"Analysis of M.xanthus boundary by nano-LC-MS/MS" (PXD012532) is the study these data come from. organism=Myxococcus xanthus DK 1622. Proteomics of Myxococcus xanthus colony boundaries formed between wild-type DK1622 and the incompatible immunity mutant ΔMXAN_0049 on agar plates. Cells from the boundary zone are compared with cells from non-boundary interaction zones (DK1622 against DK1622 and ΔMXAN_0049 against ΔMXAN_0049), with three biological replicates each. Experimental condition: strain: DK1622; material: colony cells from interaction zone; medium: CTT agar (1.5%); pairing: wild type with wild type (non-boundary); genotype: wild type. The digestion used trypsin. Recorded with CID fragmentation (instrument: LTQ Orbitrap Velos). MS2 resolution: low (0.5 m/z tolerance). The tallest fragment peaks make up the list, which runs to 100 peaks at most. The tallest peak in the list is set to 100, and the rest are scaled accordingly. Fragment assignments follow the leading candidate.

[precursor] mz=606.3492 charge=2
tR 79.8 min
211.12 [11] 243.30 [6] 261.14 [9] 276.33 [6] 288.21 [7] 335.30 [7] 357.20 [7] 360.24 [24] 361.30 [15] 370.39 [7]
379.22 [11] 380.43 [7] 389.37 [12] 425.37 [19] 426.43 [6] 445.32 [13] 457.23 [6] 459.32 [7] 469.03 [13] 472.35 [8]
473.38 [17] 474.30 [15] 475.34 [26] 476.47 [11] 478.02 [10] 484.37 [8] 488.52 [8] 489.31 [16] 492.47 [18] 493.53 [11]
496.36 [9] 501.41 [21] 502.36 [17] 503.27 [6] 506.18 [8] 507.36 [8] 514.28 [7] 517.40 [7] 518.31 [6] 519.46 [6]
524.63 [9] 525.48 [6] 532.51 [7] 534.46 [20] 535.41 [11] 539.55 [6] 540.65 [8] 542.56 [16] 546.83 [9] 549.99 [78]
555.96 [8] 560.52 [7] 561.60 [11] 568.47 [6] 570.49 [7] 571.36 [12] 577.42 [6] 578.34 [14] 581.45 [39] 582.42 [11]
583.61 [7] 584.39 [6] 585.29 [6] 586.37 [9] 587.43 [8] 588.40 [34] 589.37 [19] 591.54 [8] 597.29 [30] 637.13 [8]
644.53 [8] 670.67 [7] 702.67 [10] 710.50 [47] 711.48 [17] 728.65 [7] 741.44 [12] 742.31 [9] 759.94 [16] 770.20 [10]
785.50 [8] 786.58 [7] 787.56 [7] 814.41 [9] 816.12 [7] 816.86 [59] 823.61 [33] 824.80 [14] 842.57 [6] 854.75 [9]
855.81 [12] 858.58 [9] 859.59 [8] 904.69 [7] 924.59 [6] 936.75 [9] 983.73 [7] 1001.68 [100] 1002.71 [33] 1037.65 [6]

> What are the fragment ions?
288.21 -> y2, 425.37 -> y3, 581.45 -> y5, 710.50 -> y6, 823.61 -> y7, 936.75 -> y8, 469.03 -> y8++, 542.56 -> y9++, 276.33 -> b3, 389.37 -> b4, 787.56 -> b8, 924.59 -> b9, 1037.65 -> b10, 484.37 -> b5-H2O, 597.29 -> precursor-H2O++, 426.43 -> y3 isotope, 582.42 -> y5 isotope, 711.48 -> y6 isotope, 824.80 -> y7 isotope

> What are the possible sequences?
AGFLLEGVHLR
Probability correct: 0.99

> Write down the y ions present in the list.
y2, y3, y5, y6, y7, y8 and y9.

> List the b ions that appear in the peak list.
b3, b4, b8, b9 and b10.